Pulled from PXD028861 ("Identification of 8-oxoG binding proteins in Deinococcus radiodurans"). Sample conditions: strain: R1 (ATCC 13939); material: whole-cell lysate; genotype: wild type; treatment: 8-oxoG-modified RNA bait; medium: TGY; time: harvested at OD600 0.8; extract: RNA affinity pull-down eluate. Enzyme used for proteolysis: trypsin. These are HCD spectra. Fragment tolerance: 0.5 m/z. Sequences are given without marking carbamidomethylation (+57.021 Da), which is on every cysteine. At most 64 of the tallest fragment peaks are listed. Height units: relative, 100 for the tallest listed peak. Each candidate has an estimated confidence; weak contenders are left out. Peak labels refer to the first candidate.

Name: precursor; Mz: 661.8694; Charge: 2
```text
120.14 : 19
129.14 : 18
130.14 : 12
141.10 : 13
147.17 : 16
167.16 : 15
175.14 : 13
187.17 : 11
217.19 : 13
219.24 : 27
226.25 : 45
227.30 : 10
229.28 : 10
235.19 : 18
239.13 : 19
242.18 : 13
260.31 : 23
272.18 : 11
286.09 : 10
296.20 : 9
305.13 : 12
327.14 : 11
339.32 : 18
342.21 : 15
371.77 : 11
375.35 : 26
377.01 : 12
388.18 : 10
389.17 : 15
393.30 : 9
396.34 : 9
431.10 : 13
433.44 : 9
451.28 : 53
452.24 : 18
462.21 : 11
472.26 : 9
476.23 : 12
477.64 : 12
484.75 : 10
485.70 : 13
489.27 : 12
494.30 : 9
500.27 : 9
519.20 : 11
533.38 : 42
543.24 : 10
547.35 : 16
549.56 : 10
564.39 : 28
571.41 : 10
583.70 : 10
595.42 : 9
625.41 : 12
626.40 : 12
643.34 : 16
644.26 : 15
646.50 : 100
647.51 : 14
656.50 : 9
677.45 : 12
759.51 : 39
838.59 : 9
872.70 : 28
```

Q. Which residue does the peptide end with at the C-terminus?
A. Lysine (K)

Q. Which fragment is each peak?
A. 147.17: y1+ +K | 260.31: y2+ +L | 375.35: y3+ +D | 476.23: y4+ +T | 533.38: y5+ +G | 646.50: y6+ +L | 759.51: y7+ +I | 872.70: y8+ +L | 549.56: y10++ +PQ | 226.25: b2+ +[Gln->pyro-Glu]-QN | 451.28: b4+ +PQ | 564.39: b5+ +L | 677.45: b6+ +I | 547.35: b5-NH3+ | 452.24: b4+ iso1 | 647.51: y6+ iso1

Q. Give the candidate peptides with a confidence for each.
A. [Gln->pyro-Glu]-QNPQLILGTDLK
Est. probability: 99%

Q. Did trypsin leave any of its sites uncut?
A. No.

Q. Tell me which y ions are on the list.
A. y1, y2, y3, y4, y5, y6, y7, y8 and y10.